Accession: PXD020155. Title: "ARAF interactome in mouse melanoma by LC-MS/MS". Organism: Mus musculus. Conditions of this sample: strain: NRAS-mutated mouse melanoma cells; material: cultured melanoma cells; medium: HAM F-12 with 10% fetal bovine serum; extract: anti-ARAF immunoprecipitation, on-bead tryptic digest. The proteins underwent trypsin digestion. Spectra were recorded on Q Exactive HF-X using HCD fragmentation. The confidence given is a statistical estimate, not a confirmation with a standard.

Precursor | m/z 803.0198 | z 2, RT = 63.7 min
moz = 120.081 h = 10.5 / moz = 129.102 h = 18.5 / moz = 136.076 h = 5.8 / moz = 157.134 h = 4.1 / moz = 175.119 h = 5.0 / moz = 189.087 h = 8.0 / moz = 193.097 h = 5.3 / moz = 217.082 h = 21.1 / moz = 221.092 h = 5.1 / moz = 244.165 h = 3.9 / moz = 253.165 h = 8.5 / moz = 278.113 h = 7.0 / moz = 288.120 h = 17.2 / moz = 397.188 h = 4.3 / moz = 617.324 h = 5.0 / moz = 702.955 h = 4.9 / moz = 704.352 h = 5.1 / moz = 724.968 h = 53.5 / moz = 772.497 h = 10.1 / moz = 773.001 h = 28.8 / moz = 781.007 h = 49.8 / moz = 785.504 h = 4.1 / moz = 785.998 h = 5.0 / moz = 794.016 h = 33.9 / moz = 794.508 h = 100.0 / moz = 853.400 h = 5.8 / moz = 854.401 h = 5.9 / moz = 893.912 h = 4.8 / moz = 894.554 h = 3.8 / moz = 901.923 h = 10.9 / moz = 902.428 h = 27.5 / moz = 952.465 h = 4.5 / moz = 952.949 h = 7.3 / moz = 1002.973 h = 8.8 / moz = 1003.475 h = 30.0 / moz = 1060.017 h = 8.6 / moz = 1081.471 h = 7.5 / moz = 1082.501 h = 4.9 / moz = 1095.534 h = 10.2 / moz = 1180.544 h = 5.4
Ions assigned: 175.119 = y1 +R, 253.165 = b2-NH3, 794.016 = prec-H2O++, 794.508 = prec-NH3++
Candidates, best first:
* IRVTVPALLRLTPR - weak
Neutral mass: 1604.025 Da